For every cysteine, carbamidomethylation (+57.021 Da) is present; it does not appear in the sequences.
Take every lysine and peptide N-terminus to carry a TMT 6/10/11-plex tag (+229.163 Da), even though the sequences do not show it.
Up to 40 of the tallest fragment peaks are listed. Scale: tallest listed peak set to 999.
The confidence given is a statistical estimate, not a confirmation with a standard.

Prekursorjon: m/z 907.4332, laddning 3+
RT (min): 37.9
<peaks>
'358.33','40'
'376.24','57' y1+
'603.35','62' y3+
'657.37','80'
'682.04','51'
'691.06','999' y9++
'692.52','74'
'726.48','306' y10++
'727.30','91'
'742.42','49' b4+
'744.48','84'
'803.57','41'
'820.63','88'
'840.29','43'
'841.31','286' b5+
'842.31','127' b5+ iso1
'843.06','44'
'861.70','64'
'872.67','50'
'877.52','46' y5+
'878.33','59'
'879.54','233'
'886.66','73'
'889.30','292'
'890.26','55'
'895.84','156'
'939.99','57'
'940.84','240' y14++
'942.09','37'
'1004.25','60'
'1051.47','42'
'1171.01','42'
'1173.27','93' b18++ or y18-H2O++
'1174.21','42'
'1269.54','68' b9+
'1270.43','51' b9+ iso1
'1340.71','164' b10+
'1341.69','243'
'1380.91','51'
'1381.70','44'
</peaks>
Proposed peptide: QPTWVPDSEAPN[+0.9840]CMNCQVK - 0.45; or QPTWVPDSEAPNCMN[+0.9840]CQVK - 0.35; or QPTWVPDSEAPNCMNCQ[+0.9840]VK - 0.05
The peaks do not settle the modification site.
Organism: Homo sapiens
Precursor neutral mass: 2719.278 Da

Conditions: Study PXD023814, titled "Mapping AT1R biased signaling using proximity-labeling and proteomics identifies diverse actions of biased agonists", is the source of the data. The sample is from Homo sapiens. The protease here was trypsin. The data were collected using CID fragmentation. Expect fragment mass errors of up to 0.5 m/z.